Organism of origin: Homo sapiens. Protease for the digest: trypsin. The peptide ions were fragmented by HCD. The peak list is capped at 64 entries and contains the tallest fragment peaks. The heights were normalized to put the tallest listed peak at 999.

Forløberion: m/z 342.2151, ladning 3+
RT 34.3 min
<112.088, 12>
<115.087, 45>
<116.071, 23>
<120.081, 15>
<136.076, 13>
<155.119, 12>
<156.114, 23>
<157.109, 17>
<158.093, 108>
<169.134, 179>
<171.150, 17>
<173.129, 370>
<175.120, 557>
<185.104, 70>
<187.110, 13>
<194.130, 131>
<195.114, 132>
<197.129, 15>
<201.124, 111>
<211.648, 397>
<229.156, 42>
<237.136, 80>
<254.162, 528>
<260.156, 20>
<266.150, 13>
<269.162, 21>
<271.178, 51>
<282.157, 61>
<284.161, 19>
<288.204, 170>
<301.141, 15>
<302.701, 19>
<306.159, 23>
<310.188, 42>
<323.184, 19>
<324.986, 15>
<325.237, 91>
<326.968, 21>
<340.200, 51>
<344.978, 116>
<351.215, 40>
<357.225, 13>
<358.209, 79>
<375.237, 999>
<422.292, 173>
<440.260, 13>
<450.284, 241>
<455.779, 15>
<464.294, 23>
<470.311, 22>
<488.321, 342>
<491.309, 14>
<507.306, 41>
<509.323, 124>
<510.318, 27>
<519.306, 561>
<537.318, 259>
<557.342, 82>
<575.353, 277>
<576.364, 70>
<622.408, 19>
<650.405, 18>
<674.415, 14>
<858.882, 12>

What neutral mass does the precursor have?
First m/z − 1.00728, then × 3: 1023.623 Da.

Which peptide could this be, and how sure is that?
PRPVSLSLR (99%)

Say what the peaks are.
112.088 imm R-17, 157.109 y1-18, 158.093 y1-17, 169.134 internal-PV-28, 173.129 internal-SL-28, 175.120 y1, 187.110 internal-VS, 197.129 internal-PV, 201.124 internal-SL, 237.136 b2-17, 254.162 b2, 260.156 b5-18^2, 266.150 internal-PVS-18, 269.162 b5^2, 271.178 y2-17, 284.161 internal-PVS, 288.204 y2, 351.215 b3, 357.225 y3-18, 358.209 y3-17, 375.237 y3, 422.292 a4, 440.260 internal-RPVS, 450.284 b4, 455.779 y8-17^2, 464.294 y8^2, 470.311 y4-18, 488.321 y4, 509.323 a5, 519.306 b5-18, 537.318 b5, 557.342 y5-18, 575.353 y5, 622.408 a6, 650.405 b6

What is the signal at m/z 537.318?
Ion b5 is the peak at m/z 537.318: the first 5 residues (PRPVS), charge 1+.